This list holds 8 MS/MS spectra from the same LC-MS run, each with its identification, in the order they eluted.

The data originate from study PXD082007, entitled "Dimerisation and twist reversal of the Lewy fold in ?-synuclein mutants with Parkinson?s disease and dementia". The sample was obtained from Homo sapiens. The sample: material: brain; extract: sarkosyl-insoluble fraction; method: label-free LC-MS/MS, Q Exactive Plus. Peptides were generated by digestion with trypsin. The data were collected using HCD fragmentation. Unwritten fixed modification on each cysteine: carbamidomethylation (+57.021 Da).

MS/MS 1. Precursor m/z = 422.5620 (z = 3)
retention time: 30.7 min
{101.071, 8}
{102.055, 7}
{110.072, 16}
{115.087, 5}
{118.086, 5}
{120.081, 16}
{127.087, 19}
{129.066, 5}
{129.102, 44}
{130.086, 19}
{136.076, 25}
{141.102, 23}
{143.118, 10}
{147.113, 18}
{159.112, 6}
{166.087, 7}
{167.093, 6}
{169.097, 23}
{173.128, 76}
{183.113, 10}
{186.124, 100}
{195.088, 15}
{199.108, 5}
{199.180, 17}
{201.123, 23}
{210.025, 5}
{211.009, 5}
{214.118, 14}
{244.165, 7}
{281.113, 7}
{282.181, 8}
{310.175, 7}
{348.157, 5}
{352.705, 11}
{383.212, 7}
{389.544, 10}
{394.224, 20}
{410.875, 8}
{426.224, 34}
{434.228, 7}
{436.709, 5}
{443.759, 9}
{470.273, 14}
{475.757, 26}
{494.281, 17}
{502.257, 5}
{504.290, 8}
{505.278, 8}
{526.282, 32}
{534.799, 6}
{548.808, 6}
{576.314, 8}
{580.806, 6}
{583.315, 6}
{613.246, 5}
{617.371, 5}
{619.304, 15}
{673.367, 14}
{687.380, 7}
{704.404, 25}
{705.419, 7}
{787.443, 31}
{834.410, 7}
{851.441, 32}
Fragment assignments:
147.113 → y1 +K
504.290 → y4 +RSN
617.371 → y5 +L
704.404 → y6 +S
352.705 → y6++
851.441 → y7 +M(+15.99)
426.224 → y7++
475.757 → y8++ +V
526.282 → y9++ +T
214.118 → b2 +NV
129.102 → y1-H2O
130.086 → y1-NH3
166.087 → y3-NH3++
687.380 → y6-NH3
787.443 → y7-CH4SO
834.410 → y7-NH3
394.224 → y7-CH4SO++
443.759 → y8-CH4SO++
494.281 → y9-CH4SO++
186.124 → a2
348.157 → internal TVM(+15.99)
Possible identities:
1. NVTVM(+15.99)SLRSNK via the M+1 peak, probability 0.99
Elemental formula: C51H93N17O18S
Monoisotopic mass: 1263.6605 Da
Explained intensity: 49%
Source protein: Leucine-rich repeat-containing protein 7 (LRRC7, Q96NW7)

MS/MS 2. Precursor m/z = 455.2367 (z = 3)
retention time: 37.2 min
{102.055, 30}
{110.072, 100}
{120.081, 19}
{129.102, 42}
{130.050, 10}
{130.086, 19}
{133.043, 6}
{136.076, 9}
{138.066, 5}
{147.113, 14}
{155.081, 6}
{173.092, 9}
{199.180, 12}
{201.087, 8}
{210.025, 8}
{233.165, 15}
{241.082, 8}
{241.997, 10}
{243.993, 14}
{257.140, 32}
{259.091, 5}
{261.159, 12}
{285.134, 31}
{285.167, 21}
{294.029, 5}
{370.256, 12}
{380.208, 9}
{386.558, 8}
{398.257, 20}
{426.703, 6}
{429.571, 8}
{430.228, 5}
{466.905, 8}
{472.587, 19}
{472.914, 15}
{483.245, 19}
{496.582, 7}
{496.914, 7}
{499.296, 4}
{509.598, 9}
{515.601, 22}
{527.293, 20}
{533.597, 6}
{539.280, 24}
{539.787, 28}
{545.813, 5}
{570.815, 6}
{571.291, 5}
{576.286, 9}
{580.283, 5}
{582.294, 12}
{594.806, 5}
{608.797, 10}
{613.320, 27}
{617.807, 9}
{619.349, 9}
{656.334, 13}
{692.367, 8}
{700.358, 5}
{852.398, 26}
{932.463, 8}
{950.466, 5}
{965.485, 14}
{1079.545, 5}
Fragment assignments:
147.113 → y1 +K
692.367 → y7
852.398 → y8 +C
426.703 → y8++
965.485 → y9 +I
483.245 → y9++
539.787 → y10++ +L
613.320 → y11++ +F
285.134 → b2 +HF
580.283 → b10++
608.797 → b11++ +G
129.102 → y1-H2O
130.086 → y1-NH3
380.208 → b3-H2O
257.140 → a2
233.165 → internal FL-CO
261.159 → internal FL
110.072 → Imm-H
120.081 → Imm-F
133.043 → Imm-C(cam)
Possible identities:
1. HFLICTRSSGGK via the M+1 peak, probability 0.99
Elemental formula: C58H95N19O17S
Monoisotopic mass: 1361.6874 Da
Explained intensity: 50%
Source protein: Ras-specific guanine nucleotide-releasing factor 2 (RASGRF2, O14827)

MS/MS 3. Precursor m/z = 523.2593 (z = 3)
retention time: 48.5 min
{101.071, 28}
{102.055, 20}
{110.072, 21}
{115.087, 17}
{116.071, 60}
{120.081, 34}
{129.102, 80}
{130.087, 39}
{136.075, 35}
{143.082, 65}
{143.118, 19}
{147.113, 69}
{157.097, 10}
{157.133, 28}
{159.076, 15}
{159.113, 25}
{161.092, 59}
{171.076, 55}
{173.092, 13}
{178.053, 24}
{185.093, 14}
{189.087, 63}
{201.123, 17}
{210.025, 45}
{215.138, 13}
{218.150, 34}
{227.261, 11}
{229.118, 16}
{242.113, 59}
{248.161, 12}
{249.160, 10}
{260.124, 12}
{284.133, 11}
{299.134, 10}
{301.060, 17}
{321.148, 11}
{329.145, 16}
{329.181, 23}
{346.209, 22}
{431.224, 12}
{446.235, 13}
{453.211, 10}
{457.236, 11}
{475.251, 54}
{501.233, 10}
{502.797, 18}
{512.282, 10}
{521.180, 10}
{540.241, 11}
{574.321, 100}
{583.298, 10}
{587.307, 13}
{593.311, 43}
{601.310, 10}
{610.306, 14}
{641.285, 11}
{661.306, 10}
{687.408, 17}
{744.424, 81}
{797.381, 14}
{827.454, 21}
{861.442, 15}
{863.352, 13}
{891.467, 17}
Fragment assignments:
147.113 → y1 +K
218.150 → y2 +A
346.209 → y3 +Q
475.251 → y4 +E
574.321 → y5 +V
687.408 → y6 +L
744.424 → y7 +G
891.467 → y8 +M(+15.99)
446.235 → y8++
189.087 → b2 +ST
260.124 → b3 +A
129.102 → y1-H2O
130.087 → y1-NH3
201.123 → y2-NH3
329.181 → y3-NH3
457.236 → y4-H2O
610.306 → y12-H2O++
171.076 → b2-H2O
242.113 → b3-H2O
863.352 → b10-H2O
161.092 → a2
115.087 → internal AA-CO
143.082 → internal AA
159.076 → internal AS
173.092 → internal TA
229.118 → internal VE
329.145 → internal EQA
101.071 → Imm-Q
102.055 → Imm-E
Possible identities:
1. STAASGTTM(+15.99)GLVEQAK, probability 0.99
Elemental formula: C63H110N18O26S
Monoisotopic mass: 1566.7559 Da
Explained intensity: 62%
Source protein: Calcium/calmodulin-dependent protein kinase type II subunit beta (CAMK2B, Q13554)

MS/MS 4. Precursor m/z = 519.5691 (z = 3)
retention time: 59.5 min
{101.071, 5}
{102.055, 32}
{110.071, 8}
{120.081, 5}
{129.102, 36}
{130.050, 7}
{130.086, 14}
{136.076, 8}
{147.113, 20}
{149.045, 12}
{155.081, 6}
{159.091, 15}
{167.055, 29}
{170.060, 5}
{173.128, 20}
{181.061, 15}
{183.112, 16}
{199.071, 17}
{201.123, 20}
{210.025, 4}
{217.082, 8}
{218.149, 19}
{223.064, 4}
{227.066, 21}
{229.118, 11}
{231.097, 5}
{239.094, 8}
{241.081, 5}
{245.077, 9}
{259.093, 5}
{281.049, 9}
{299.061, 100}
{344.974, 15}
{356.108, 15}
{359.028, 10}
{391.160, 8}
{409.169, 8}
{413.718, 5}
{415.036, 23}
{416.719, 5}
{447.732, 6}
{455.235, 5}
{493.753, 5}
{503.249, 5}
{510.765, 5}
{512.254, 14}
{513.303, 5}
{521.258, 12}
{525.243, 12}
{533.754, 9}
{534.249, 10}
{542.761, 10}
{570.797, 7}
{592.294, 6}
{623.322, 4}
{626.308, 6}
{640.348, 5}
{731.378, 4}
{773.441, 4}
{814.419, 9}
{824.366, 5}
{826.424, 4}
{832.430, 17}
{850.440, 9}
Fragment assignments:
147.113 → y1 +K
218.149 → y2 +A
640.348 → y5 +QHR(+0.98)
826.424 → y6 +W
413.718 → y6++
542.761 → y8++ +EE
592.294 → y9++ +V
245.077 → b2 +ED
129.102 → y1-H2O
130.086 → y1-NH3
201.123 → y2-NH3
623.322 → y5-NH3
533.754 → y8-H2O++
534.249 → y8-NH3++
227.066 → b2-H2O
356.108 → b3-H2O
102.055 → a1
217.082 → a2
101.071 → Imm-Q
110.071 → Imm-H
159.091 → Imm-W
Possible identities:
1. EDEVEEWQHR(+0.98)AK, probability 0.85
Elemental formula: C66H97N19O25
Monoisotopic mass: 1555.6903 Da
Explained intensity: 36%
Source protein: Ezrin (EZR, P15311)

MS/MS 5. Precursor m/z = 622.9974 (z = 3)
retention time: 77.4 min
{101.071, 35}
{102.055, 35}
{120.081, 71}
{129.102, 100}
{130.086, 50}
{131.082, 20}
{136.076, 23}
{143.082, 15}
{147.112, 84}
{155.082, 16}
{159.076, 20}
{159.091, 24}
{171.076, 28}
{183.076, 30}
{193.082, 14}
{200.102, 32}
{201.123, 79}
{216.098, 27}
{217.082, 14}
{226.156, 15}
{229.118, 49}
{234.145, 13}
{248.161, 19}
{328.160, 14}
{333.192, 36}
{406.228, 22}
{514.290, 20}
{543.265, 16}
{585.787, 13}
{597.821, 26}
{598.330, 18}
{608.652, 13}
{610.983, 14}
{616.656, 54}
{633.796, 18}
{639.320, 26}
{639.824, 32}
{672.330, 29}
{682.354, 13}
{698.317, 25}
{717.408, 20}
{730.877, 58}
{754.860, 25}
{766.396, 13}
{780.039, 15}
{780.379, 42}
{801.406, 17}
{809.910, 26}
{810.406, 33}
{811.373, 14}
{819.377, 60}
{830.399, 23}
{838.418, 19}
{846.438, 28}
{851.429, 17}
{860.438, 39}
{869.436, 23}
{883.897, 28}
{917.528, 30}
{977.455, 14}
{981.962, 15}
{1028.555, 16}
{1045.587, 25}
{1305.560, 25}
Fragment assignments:
147.112 → y1 +K
248.161 → y2 +T
406.228 → y4 +AS
597.821 → y11++
672.330 → b6
830.399 → b8 +GT
730.877 → b13++
766.396 → b14++ +A
809.910 → b15++ +S
860.438 → b16++ +T
129.102 → y1-H2O
130.086 → y1-NH3
851.429 → b16-H2O++
616.656 → precursor-H2O+++
120.081 → Imm-F
810.406 → b15++ 13C
Possible identities:
1. LRDTADGTFLVRDASTK via the M+1 peak, probability 0.90
Elemental formula: C79H132N24O28
Monoisotopic mass: 1864.9643 Da
Explained intensity: 36%
Source protein: Phosphatidylinositol 3-kinase regulatory subunit alpha (PIK3R1, P27986)

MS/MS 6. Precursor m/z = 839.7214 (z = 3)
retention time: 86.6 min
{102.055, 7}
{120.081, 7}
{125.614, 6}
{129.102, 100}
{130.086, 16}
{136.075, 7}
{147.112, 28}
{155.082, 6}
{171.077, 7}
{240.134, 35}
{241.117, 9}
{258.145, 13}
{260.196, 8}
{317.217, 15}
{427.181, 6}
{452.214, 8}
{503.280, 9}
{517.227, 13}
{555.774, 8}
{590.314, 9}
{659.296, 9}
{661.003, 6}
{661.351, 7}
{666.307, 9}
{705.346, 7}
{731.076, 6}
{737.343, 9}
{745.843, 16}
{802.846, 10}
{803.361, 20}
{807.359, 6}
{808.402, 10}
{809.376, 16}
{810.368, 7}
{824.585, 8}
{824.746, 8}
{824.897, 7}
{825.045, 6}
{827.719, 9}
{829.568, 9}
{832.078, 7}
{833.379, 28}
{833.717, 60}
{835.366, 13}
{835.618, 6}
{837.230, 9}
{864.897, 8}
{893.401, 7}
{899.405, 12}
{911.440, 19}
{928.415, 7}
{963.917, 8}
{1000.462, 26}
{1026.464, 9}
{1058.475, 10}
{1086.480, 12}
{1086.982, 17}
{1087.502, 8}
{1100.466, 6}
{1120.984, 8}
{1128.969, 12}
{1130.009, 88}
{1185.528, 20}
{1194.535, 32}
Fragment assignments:
147.112 → y1 +K
260.196 → y2 +L
317.217 → y3 +G
503.280 → y5 +GE
590.314 → y6 +S
661.351 → y7 +A
911.440 → y9 +SY
1026.464 → y10 +D
864.897 → y16++
1000.462 → y19++ +GTL
1086.480 → y21++ +GN(+0.98)
1130.009 → y22++ +S
1194.535 → y23++ +E
258.145 → b2 +KE
517.227 → b5 +SGN(+0.98)
745.843 → b14++
803.361 → b15++ +D
928.415 → b17++ +SY
963.917 → b18++ +A
1100.466 → b21++ +SGE
1128.969 → b22++ +G
1185.528 → b23++ +L
129.102 → y1-H2O
130.086 → y1-NH3
240.134 → b2-H2O
241.117 → b2-NH3
737.343 → b14-NH3++
833.379 → precursor-H2O+++
833.717 → precursor-NH3+++
102.055 → Imm-E
136.075 → Imm-Y
1086.982 → y21++ 13C
Possible identities:
1. KESGN(+0.98)GTLSRACLDDSYASGEGLK via the M+1 peak, probability 0.90
Elemental formula: C102H166N30O42S
Monoisotopic mass: 2515.1497 Da
Explained intensity: 72%
Source protein: IQ motif and SEC7 domain-containing protein 1 (IQSEC1, Q6DN90)

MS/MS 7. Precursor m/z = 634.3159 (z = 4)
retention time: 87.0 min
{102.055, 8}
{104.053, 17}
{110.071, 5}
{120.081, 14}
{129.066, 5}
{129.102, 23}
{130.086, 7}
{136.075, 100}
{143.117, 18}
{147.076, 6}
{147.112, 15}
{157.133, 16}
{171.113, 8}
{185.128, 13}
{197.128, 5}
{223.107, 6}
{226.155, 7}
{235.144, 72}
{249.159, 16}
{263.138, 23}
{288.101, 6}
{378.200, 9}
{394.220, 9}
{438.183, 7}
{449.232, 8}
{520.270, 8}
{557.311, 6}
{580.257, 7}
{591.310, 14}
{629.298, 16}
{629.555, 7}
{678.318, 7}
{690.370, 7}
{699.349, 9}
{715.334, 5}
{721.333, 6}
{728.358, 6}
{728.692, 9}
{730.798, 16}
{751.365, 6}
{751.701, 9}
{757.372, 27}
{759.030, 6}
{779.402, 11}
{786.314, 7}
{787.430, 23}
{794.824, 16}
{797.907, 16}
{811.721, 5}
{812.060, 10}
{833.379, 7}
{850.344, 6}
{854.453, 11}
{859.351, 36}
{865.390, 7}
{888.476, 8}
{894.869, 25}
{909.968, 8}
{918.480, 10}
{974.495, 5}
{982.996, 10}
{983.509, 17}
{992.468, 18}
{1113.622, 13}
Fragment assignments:
147.112 → y1 +K
378.200 → y4 +GSS
449.232 → y5 +A
520.270 → y6 +A
591.310 → y7 +A
690.370 → y8 +V
787.430 → y9 +P
394.220 → y9++
888.476 → y10 +T
1113.622 → y12 +PK
557.311 → y12++
797.907 → y16++
854.453 → y17++ +L
918.480 → y18++ +Q
982.996 → y19++ +E
699.349 → y20+++ +M
728.358 → y21+++ +S
757.372 → y22+++ +S
811.721 → y23+++ +Y
263.138 → b2 +VY
129.102 → y1-H2O
130.086 → y1-NH3
909.968 → y18-NH3++
974.495 → y19-NH3++
235.144 → a2
629.555 → precursor-NH3++++
129.066 → internal AG
143.117 → internal VA-CO
171.113 → internal VA
197.128 → internal PV
226.155 → internal PK
102.055 → Imm-E
104.053 → Imm-M
110.071 → Imm-H
136.075 → Imm-Y
728.692 → y21+++ 13C
812.060 → y23+++ 13C
Possible identities:
1. VYSSMEQLSQHEPKTPVAAAGSSK via the M+2 peak, probability 0.99
Elemental formula: C108H174N30O38S
Monoisotopic mass: 2531.2326 Da
Explained intensity: 64%
Source protein: Microtubule-associated serine/threonine-protein kinase 1 (MAST1, Q9Y2H9)

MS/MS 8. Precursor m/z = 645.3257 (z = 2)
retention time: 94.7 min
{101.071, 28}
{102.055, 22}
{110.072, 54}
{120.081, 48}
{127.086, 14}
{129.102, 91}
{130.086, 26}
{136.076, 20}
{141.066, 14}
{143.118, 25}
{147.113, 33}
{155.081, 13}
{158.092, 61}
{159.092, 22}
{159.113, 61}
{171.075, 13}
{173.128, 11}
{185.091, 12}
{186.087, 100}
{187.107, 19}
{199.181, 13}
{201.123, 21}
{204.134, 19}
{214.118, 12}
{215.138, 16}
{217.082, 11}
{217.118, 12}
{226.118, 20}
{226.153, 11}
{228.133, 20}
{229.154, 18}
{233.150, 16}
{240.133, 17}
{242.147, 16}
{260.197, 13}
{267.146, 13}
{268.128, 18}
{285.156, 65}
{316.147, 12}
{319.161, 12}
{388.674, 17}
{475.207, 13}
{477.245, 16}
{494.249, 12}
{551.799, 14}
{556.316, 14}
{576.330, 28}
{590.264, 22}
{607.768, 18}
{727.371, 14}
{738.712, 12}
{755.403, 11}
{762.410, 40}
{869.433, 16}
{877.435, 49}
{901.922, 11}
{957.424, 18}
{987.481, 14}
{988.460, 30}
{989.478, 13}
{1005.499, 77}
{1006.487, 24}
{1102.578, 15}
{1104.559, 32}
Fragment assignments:
147.113 → y1 +K
260.197 → y2 +I
576.330 → y5 +STQ
762.410 → y6 +W
877.435 → y7 +D
1005.499 → y8 +Q
1104.559 → y9 +V
186.087 → b2 +NA
285.156 → b3 +V
129.102 → y1-H2O
130.086 → y1-NH3
987.481 → y8-H2O
988.460 → y8-NH3
494.249 → y8-H2O++
267.146 → b3-H2O
268.128 → b3-NH3
158.092 → a2
228.133 → internal VQ
242.147 → internal QI
101.071 → Imm-Q
159.092 → Imm-W
Possible identities:
1. NAVQDWSTQIK, probability 0.99
Elemental formula: C56H88N16O19
Monoisotopic mass: 1288.6412 Da
Explained intensity: 50%